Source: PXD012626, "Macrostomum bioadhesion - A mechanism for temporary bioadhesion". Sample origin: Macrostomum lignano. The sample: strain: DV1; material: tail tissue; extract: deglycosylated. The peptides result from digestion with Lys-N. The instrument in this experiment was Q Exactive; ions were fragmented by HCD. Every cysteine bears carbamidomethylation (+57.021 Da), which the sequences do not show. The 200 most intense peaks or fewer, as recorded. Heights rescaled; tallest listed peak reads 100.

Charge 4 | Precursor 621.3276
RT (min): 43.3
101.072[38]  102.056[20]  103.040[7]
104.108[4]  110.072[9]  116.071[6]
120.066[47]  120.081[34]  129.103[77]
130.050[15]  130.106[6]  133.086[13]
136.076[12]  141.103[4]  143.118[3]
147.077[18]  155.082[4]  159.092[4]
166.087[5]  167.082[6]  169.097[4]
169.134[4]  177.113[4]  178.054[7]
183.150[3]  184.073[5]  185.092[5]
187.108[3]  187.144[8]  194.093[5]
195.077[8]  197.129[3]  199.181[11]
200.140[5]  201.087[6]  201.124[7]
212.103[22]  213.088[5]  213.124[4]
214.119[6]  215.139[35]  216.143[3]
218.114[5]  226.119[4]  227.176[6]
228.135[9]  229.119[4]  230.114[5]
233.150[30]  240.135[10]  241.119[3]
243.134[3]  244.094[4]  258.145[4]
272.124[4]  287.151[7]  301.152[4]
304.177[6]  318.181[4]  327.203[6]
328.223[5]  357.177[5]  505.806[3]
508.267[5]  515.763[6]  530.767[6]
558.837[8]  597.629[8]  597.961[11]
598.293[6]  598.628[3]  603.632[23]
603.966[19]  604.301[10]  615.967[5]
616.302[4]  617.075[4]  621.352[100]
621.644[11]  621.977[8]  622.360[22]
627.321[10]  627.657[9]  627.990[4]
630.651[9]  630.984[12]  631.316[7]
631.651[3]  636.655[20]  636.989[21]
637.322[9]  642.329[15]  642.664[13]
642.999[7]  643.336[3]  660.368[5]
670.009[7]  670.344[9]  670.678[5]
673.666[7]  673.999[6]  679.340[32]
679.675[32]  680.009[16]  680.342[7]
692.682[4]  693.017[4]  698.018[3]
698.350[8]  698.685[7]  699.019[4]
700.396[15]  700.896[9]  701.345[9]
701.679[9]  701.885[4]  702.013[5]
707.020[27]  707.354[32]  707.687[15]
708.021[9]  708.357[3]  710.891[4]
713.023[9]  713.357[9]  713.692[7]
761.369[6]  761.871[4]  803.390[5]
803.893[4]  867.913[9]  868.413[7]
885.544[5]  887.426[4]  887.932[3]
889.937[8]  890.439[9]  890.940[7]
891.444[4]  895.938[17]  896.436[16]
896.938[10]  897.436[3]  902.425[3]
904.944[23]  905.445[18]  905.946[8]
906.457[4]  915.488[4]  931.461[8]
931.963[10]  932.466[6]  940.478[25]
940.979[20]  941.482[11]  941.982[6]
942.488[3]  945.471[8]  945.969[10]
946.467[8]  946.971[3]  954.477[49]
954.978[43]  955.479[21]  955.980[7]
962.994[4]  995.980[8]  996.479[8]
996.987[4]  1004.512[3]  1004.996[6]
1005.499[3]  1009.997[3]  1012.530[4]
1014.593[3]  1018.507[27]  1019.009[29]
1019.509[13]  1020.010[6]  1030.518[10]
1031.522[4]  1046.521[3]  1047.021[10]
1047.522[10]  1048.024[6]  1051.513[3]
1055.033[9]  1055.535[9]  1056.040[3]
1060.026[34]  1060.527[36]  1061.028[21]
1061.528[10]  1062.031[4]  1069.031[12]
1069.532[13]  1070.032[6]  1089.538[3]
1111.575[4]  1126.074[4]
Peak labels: Imm-Q at 101.072, y1-H2O+ at 102.056, y1+ at 120.066, Imm-Y at 136.076, y2-H2O+ at 215.139, y2-H2O+ 13C at 216.143, y2+ at 233.150, b2-H2O+ at 240.135, b2-NH3+ at 241.119, b2+ at 258.145, y3-H2O+ at 328.223, b9++ at 515.763, b16+++ at 603.632, b16+++ 13C at 603.966, b16+++ 13C2 at 604.301, p-NH3++++ at 617.075, b17+++ at 636.655, b17+++ 13C at 636.989, b17+++ 13C2 at 637.322, b18+++ at 679.340, b18+++ 13C at 679.675, b18+++ 13C2 at 680.009, b18+++ 13C3 at 680.342, b19+++ at 713.023, b19+++ 13C at 713.357, b19+++ 13C2 at 713.692, b13++ at 761.369, b13++ 13C at 761.871, b16-H2O++ at 895.938, b16-H2O++ 13C at 896.436, b16-H2O++ 13C2 at 896.938, b16-H2O++ 13C3 at 897.436, b16++ at 904.944, b16++ 13C at 905.445, b16++ 13C2 at 905.946, b8+ at 915.488, b17-H2O++ at 945.471, b17-H2O++ 13C at 945.969, b17-H2O++ 13C2 at 946.467, b17-H2O++ 13C3 at 946.971, b17++ at 954.477, b17++ 13C at 954.978, b17++ 13C2 at 955.479, b17++ 13C3 at 955.980, y18-NH3++ at 1004.512, b18-NH3++ at 1009.997, b18++ at 1018.507, b18++ 13C at 1019.009, b18++ 13C2 at 1019.509, b18++ 13C3 at 1020.010, b9+ at 1030.518, b9+ 13C at 1031.522, b19-H2O++ at 1060.026, b19-H2O++ 13C at 1060.527, b19-H2O++ 13C2 at 1061.028, b19-H2O++ 13C3 at 1061.528, b19++ at 1069.031, b19++ 13C at 1069.532, b19++ 13C2 at 1070.032
Likeliest peptide: KESIVRSDDYGRDLSSVQTLLT (90%)
PTMs: none
Elemental formula: C105H176N30O39
Monoisotopic mass: 2481.2711 Da
Precursor error: +4.1 ppm
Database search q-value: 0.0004
Neutral mass: 2481.281 Da